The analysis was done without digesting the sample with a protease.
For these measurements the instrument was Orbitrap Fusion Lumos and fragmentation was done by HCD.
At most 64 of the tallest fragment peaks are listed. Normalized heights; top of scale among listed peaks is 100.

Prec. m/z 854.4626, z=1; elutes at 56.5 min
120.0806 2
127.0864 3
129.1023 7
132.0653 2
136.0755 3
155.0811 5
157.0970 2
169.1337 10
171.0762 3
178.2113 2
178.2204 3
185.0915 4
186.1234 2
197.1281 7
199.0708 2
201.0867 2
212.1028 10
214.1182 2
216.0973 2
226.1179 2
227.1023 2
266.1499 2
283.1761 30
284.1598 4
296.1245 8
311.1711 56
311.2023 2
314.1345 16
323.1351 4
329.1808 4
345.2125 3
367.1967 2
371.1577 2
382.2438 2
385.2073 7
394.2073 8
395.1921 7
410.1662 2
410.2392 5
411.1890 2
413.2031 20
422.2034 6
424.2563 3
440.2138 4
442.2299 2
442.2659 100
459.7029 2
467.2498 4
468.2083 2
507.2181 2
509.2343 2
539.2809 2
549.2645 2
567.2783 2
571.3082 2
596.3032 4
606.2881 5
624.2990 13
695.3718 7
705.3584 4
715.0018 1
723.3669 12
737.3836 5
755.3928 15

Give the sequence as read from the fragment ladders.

Taking the precursor at m/z 854.4626 with its charge of 1+, we get a neutral mass of 853.455 Da.

The y-ion series, read from the C-terminus, with a start of 19.018 (water plus a proton):
y 345.2125: +326.1947 = residues left unassigned
y 442.2659: +97.0534 = P
y 571.3082: +129.0423 = E
y 755.3928: +184.0846 = a mass that would fit P + S
How far from the last y ion to MH+? 99.07 = V

Beginning at a proton (1.007), read the b ions from the N-terminus:
b2 197.1281: +196.1208 = a mass that would fit P + V
b3 284.1598: +87.0317 = S
b4 413.2031: +129.0433 = E
b6 567.2783: +154.0752 = a mass that would fit G + P
b7 624.2990: +57.0207 = G
b8 723.3669: +99.0679 = V
(MH+ - H2O) less the final b ion: 113.09 = L/I

Across the two ladders, b 197.1281 to the complement of y 755.3928: 97.05 = P
Across the two ladders, b 567.2783 to the complement of y 345.2125: 57.02 = G

With a calculated mass of 853.455 Da, VPSEPGGVL is the matched peptide. The masses do not tell L from I, so that choice is not read from the ladders.

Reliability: 99%
Identified fragments:
y4+: 345.2125
y5+: 442.2659
y6+: 571.3082
y8+: 755.3928
b2+: 197.1281
b3+: 284.1598
b4+: 413.2031
b6+: 567.2783
b7+: 624.2990
b8+: 723.3669
y8-H2O+: 737.3836
b4-H2O+: 395.1921
b6-H2O+: 549.2645
b7-H2O+: 606.2881
b8-H2O+: 705.3584
a2+: 169.1337
a4+: 385.2073
a6+: 539.2809
a7+: 596.3032
a8+: 695.3718
int. PG-CO: 127.0864
int. GV-CO: 129.1023
int. PG: 155.0811
int. GV: 157.0970
int. PS: 185.0915
int. PGG: 212.1028
int. GGV: 214.1182
int. EP: 227.1023
int. PSE-H2O: 296.1245
int. PGGV: 311.1711
int. PSE: 314.1345
int. SEPG: 371.1577
int. PSEP: 411.1890
int. PSEPG: 468.2083